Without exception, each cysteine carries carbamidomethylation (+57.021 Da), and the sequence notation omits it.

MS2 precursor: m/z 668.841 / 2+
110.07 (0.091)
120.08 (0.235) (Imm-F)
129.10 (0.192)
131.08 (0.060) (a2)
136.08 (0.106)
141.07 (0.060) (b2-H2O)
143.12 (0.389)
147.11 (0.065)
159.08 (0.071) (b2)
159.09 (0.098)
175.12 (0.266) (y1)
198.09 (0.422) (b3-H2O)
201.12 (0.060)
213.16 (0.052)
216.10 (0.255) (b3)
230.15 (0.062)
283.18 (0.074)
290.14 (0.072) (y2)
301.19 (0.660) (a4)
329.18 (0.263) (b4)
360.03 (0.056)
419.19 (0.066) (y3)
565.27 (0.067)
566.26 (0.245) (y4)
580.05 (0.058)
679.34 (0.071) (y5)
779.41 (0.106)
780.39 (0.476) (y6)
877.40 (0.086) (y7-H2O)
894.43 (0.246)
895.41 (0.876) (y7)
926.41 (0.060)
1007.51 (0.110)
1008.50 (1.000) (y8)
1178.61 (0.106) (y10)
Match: ASGIIDTLFQ(+0.98)DR (very strong)
Measured neutral mass: 1335.667 Da
Order taken from the database: A1-S2

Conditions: The protein sample was treated with trypsin for digestion. Recorded on Q Exactive Plus.